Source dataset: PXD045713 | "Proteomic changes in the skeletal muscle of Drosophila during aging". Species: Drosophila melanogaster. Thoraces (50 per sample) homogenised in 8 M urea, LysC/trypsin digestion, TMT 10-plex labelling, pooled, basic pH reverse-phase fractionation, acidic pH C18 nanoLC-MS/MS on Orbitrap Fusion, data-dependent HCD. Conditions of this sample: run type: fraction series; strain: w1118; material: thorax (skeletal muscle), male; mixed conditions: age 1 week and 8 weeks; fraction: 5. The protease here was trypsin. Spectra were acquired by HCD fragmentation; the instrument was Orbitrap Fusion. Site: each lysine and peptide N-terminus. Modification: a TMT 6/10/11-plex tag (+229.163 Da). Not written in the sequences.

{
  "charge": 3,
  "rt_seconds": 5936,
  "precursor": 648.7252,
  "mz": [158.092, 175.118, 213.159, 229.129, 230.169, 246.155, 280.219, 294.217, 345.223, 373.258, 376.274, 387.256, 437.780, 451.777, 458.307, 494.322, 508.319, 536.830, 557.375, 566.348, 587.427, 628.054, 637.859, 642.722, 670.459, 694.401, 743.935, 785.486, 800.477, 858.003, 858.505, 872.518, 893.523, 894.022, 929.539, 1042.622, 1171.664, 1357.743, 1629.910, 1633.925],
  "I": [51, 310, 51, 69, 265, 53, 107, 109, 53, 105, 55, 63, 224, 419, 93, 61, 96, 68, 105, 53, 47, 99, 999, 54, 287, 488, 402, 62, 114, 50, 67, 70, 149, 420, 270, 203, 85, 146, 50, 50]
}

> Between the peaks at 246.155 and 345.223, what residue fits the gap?
Gap 99.068: valine (V), residue mass 99.068.

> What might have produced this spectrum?
1. KWELGSDIVLVAR, 99%

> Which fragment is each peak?
y1 175.12, y2 246.16, y3 345.22, y4 458.31, y5 557.38, y6 670.46, y7 785.49, y8 872.52, y9 929.54, y10 1042.62, y11 1171.66, y12 1357.74, b1 587.43, b1^2 294.22, b2^2 387.26, b3^2 451.78, b4^2 508.32, b5^2 536.83, b7^2 637.86, b8^2 694.40, b9^2 743.94, b10^2 800.48, y1-17 158.09, y2-17 229.13, precursor-18^3 642.72, internal IV 213.16, tag ion 230.17

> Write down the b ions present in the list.
b1, b2, b3, b4, b5, b7, b8, b9 and b10.

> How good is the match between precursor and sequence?
Theoretical m/z = 648.7276, thus error = -3.7 ppm.